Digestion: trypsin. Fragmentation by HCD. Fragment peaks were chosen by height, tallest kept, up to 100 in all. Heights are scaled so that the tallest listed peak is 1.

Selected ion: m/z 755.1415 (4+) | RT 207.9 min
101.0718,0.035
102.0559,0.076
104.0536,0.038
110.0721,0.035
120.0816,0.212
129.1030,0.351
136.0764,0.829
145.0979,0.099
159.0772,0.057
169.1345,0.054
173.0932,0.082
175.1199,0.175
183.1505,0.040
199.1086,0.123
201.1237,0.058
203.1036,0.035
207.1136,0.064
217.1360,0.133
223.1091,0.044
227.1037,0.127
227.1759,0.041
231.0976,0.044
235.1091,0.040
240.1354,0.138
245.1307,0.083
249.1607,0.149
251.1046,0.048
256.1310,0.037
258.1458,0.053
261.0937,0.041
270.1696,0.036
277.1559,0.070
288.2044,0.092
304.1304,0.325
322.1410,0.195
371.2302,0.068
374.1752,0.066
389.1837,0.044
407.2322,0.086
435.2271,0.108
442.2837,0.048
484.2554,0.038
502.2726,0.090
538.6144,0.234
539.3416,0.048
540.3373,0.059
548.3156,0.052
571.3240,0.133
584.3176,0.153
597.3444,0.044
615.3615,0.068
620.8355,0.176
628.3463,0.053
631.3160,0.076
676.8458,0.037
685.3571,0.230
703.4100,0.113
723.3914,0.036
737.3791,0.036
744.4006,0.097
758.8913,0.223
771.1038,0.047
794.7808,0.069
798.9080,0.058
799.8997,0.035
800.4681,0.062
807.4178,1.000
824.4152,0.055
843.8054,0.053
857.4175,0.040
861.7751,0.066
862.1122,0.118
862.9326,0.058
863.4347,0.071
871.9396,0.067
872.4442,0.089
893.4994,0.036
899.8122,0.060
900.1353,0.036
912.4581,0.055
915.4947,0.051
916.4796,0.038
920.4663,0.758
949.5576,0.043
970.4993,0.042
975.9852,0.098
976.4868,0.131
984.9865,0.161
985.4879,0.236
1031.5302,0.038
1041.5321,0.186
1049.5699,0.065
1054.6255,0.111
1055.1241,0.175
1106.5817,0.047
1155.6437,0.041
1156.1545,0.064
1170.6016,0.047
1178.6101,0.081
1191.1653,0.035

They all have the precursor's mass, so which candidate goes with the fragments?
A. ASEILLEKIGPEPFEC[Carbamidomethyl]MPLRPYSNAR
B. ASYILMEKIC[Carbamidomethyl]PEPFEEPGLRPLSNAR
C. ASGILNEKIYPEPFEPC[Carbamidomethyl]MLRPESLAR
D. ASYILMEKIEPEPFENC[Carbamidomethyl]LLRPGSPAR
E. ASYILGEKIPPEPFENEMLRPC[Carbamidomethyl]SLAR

Best fit: D
How many b and y ions does each candidate match? 4 for A, 11 for B, 4 for C, 19 for D and 6 for E.

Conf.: 99%
Assignments: 102.06: E immonium, 104.05: M immonium, 120.08: F immonium, 136.08: Y immonium, 159.08: b(2), 175.12: y(1), 199.11: EP-CO internal, 207.11: y(4)-NH3^2+, 217.14: LM-CO internal, 223.11: SY-CO internal, 227.10: EP internal, 227.18: IL internal, 240.14: EK-H2O internal, 245.13: LM internal, 249.16: YI-CO internal, 251.10: SY internal, 256.13: SPA internal, 258.15: EK internal, 261.09: ME internal, 277.16: YI internal, 304.13: b(3)-H2O, 322.14: b(3), 371.23: EKI internal, 374.18: LME internal, 389.18: MEK internal, 407.23: a(4), 435.23: b(4), 502.27: LMEK internal, 538.61: y(14)^3+, 548.32: b(5), 584.32: y(6), 620.84: y(11)^2+, 676.85: y(12)-NH3^2+, 685.36: y(12)^2+, 723.39: y(7)-NH3, 737.38: y(25)^4+, 758.89: y(13)^2+, 798.91: y(14)-NH3^2+, 807.42: y(14)^2+, 861.78: y(22)^3+, 862.11: y(22)^3+ isotope, 862.93: y(15)-H2O^2+, 863.43: b(22)^3+, 871.94: y(15)^2+, 872.44: y(15)^2+ isotope, 920.47: y(16)^2+, 949.56: y(9)-NH3, 975.99: y(17)-H2O^2+, 976.49: y(17)-H2O^2+ isotope, 984.99: y(17)^2+, 985.49: y(17)^2+ isotope, 1041.53: y(18)^2+, 1049.57: b(9), 1178.61: b(10)